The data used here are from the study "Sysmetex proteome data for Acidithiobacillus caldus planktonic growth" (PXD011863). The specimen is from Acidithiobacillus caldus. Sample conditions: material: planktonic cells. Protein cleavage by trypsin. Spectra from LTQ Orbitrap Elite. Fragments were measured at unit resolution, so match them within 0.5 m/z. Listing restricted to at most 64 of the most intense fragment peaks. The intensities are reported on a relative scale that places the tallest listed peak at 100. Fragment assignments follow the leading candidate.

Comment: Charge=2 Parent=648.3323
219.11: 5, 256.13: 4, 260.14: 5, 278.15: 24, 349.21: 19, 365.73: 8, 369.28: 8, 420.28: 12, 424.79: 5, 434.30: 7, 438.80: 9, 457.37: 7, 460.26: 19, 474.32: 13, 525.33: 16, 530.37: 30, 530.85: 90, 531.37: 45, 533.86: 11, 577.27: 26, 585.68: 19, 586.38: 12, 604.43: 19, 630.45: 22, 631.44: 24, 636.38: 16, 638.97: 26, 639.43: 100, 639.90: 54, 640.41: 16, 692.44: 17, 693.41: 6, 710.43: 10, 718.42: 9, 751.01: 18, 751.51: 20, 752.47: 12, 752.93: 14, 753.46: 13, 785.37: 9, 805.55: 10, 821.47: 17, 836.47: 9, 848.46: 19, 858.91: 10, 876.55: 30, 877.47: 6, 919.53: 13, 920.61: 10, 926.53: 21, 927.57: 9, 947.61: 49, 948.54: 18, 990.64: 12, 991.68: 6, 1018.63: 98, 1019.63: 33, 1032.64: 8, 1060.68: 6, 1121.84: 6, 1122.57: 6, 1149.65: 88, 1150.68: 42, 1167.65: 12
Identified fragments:
- y2 +MK, 278.15
- y3 +A, 349.21
- y4 +A, 420.28
- y6 +LA, 604.43
- y8 +CE, 836.47
- y10²⁺ +GR, 525.33
- b4, 460.26
- b6 +CE, 692.44
- b7 +L, 805.55
- b8 +A, 876.55
- b8²⁺, 438.80
- b9 +A, 947.61
- b10 +A, 1018.63
- b11 +M, 1149.65
- y2-H2O, 260.14
- y6-H2O, 586.38
- y10-NH3, 1032.64
- a2, 219.11
- a9, 919.53
- a10, 990.64
- y5-NH3 or b9²⁺, 474.32
- p-H2O²⁺, 639.43
- b6 M+1, 693.41
- b8 M+1, 877.47
- b9 M+1, 948.54
- b10 M+1, 1019.63
- b11 M+1, 1150.68
Proposed sequence: VFGRCELAAAMK
Assignment confidence: 99%
Lower-ranked matches: nothing close
Modified residues: none; Monoisotopic mass: 1294.6526 Da; Share of listed intensity explained: 52%; Bonds covered: 8 of 11; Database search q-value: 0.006; Observed mass: 1294.650 Da; Order not fixed by the main ion series: V1-F2, G3-R4, C5-E6